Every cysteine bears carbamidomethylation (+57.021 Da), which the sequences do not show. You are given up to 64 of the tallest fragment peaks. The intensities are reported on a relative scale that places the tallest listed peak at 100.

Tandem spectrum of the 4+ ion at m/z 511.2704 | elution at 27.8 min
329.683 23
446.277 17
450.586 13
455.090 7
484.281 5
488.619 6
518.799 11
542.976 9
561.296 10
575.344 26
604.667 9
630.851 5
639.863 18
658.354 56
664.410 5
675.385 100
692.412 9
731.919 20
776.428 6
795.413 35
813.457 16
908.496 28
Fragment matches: [(329.683, "y6^2"), (446.277, "y4"), (450.586, "y12^3"), (518.799, "y9^2"), (561.296, "y5"), (575.344, "y10^2"), (604.667, "y16^3"), (630.851, "y11-18^2"), (639.863, "y11^2"), (658.354, "y6"), (675.385, "y12^2"), (731.919, "y13^2"), (795.413, "y7"), (813.457, "y14^2"), (908.496, "y8")]
Top candidate: ETGEYIAELKLHPDVTAR
How sure: high, 99%
Mods: none
Elemental formula: C90H144N24O30
Calculated mass: 2041.0480 Da
Matched intensity: 89%
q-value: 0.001
Stretches of unproven order: E1-T2, G3-E4, V15-R18

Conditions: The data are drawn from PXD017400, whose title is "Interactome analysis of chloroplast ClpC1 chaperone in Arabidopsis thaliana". Organism of origin: Arabidopsis thaliana. The sample: material: rosette leaf, StrepTactin affinity eluate. Enzyme: trypsin. For these measurements the instrument was Q Exactive.